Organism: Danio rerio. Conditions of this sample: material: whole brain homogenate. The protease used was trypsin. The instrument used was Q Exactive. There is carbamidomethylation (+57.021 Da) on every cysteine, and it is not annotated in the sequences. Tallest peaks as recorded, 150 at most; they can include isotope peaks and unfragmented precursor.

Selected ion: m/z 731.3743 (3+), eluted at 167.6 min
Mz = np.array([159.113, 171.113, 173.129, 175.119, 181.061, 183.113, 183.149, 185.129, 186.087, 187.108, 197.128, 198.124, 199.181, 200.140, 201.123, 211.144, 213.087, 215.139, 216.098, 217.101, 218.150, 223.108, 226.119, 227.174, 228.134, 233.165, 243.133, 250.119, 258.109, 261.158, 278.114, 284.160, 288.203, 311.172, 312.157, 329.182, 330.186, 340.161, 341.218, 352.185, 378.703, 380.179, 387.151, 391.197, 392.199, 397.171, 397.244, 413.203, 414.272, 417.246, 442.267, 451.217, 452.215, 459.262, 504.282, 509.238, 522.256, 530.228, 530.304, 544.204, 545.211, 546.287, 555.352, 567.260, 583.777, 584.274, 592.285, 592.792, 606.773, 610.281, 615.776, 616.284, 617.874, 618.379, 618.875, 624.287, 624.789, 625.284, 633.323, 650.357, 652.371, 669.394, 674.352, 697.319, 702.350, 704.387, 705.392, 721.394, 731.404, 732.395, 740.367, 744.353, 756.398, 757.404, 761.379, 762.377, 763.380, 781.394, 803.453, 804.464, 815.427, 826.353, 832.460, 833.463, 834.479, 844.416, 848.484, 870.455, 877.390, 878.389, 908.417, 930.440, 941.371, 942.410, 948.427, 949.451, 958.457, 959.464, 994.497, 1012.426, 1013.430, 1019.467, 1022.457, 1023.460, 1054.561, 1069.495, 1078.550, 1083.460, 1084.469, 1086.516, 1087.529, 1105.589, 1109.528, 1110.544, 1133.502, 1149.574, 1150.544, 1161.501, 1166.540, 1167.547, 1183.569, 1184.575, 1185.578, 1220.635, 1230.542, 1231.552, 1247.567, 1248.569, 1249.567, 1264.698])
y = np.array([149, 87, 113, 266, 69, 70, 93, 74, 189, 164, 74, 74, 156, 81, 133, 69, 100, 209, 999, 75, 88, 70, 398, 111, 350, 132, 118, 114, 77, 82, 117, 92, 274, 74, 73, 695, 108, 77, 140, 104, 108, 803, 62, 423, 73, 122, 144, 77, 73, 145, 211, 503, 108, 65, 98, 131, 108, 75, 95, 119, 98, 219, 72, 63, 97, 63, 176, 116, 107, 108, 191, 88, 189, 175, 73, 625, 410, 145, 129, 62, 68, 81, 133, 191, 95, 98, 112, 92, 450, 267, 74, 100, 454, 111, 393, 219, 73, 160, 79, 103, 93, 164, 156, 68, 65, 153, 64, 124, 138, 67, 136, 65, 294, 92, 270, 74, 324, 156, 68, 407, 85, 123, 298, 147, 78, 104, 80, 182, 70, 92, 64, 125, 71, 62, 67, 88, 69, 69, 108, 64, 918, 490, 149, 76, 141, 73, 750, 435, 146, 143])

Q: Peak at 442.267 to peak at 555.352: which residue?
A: Spacing 113.085 -> leucine or isoleucine (L/I), residue mass 113.084.

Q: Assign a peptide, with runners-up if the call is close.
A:
1. TNLIINYLPQNM[+15.9949]SQEELR | 0.99

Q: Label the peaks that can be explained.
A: 216.098 is b2, 1183.569 is y10-CH4SO, 1247.567 is y10, 329.182 is b3, 624.287 is y10++, 1184.575 is y10-CH4SO 13C, 1248.569 is y10 13C, 391.197 is int. INY, 624.789 is y10++ 13C, 761.379 is y6, 958.457 is y8-CH4SO, 1022.457 is y8, 288.203 is y2, 175.119 is y1, 546.287 is y4, 762.377 is y6 13C, 442.267 is b4, 615.776 is y10-NH3++, 592.285 is y10-CH4SO++, 832.460 is b7, 959.464 is y8-CH4SO 13C, 844.416 is y7-CH4SO, 1185.578 is y10-CH4SO 13C2, 1023.460 is y8 13C, 1249.567 is y10 13C2, 417.246 is y3, 1230.542 is y10-NH3, 341.218 is int. NLI, 908.417 is y7, 674.352 is y5, 592.792 is y10-CH4SO++ 13C, 330.186 is b3 13C, 804.464 is a7, 744.353 is y6-NH3, 504.282 is int. IINY, 815.427 is b7-NH3, 1086.516 is y9-CH4SO, 616.284 is y10-NH3++ 13C, 669.394 is b6, 340.161 is int. PQN, 217.101 is b2 13C, 311.172 is b3-H2O, 392.199 is int. INY 13C, 763.380 is y6 13C2, 1231.552 is y10-NH3 13C, 312.157 is b3-NH3, 414.272 is a4, 555.352 is b5, 833.463 is b7 13C, 652.371 is b6-NH3, 387.151 is int. QEE

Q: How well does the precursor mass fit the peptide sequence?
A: The calculated value is m/z 731.3720, and the resulting error is +3.1 ppm.

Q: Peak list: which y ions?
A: y1, y2, y3, y4, y5, y6, y7, y8 and y10.

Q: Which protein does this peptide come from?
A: ELAV-like protein (elavl1b, A0A2R8QTX4), residues 56 to 73.